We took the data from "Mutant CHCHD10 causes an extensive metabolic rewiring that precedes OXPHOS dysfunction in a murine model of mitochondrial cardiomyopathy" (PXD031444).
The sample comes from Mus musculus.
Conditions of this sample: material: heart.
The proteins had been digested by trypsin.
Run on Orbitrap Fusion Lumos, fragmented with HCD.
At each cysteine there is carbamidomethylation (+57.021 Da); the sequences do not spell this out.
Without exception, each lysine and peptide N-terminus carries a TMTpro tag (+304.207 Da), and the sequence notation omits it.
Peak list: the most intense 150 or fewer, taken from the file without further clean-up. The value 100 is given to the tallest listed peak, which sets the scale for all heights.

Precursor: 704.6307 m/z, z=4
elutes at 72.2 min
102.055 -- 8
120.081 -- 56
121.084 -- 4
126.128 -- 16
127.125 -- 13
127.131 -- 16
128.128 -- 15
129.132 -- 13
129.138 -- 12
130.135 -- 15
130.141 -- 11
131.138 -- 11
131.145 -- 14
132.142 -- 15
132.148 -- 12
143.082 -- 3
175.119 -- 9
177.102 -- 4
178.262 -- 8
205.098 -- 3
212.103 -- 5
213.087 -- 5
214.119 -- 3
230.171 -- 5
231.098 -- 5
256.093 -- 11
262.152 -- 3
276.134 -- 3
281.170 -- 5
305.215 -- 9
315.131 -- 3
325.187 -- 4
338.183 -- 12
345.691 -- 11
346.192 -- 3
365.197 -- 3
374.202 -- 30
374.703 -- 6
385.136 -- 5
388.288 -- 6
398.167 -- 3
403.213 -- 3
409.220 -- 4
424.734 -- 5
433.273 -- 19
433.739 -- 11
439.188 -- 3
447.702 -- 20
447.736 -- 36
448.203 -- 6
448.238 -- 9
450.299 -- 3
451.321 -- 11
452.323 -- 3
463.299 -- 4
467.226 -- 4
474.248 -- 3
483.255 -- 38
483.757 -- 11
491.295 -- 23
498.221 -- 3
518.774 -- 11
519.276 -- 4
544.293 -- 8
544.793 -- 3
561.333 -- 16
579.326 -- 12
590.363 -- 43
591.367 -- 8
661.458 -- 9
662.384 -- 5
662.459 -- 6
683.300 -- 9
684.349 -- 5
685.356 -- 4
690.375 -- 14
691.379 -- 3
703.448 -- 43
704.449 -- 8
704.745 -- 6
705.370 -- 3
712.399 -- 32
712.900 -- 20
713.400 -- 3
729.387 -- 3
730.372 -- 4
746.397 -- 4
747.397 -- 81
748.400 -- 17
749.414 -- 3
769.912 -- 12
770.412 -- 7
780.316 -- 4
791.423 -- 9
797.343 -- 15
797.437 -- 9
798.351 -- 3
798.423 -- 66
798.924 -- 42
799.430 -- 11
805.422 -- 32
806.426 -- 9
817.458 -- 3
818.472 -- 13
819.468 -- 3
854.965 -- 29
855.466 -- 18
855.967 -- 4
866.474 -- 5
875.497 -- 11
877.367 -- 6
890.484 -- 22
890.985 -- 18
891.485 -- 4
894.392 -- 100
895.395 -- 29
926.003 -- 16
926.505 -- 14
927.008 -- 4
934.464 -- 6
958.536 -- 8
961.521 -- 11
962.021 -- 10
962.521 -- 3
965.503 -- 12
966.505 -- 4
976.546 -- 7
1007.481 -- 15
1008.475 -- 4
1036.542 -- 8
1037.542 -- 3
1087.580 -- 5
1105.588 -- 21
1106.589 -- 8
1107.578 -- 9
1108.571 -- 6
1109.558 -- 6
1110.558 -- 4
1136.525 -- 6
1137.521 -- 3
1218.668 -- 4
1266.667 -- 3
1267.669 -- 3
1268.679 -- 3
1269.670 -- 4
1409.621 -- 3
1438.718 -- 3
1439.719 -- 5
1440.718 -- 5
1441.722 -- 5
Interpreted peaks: 175.119 is y1, 262.152 is y2, 409.220 is y3, 579.326 is y5, 805.422 is y7, 403.213 is y7(2+), 934.464 is y8, 712.399 is y10(2+), 769.912 is y11(2+), 798.423 is y12(2+), 854.965 is y13(2+), 890.484 is y14(2+), 926.003 is y15(2+), 961.521 is y16(2+), 433.273 is b1, 561.333 is b2, 690.375 is b3, 747.397 is b4, 965.503 is b6, 1036.542 is b7, 1107.578 is b8, 729.387 is b4-H2O, 730.372 is b4-NH3, 1268.679 is b19-H2O(2+), 662.384 is a3, 143.082 is internal AA, 177.102 is internal GF-CO, 205.098 is internal GF, 214.119 is internal AAA, 276.134 is internal GFA, 315.131 is internal QEG, 102.055 is imm(E), 120.081 is imm(F), 305.215 is cleaved tag, 126.128 is reporter, 127.125 is reporter, 127.131 is reporter, 128.128 is reporter, 129.132 is reporter, 129.138 is reporter, 130.135 is reporter, 130.141 is reporter, 131.138 is reporter, 131.145 is reporter, 132.142 is reporter, 132.148 is reporter, 121.084 is imm(F)+i, 691.379 is b3+i, 712.900 is y10(2+)+i, 713.400 is y10(2+)+2i, 748.400 is b4+i, 770.412 is y11(2+)+i, 798.924 is y12(2+)+i, 799.430 is y12(2+)+2i, 806.426 is y7+i, 855.466 is y13(2+)+i, 855.967 is y13(2+)+2i, 890.985 is y14(2+)+i, 891.485 is y14(2+)+2i, 926.505 is y15(2+)+i, 927.008 is y15(2+)+2i, 962.021 is y16(2+)+i, 962.521 is y16(2+)+2i, 966.505 is b6+i, 1037.542 is b7+i
Best match: QQEGFAAALGDGKEPEGIFSR, firm, 99%
Molecular formula: C112[13C]14H197N29[15N]4O39
Calculated mass: 2814.4798 Da
Precursor mass error: +4.9 ppm
Matched intensity: 51%
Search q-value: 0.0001
Observed mass: 2814.494 Da
Residues the ladder does not order: G12-K13, P15-E16, G17-I18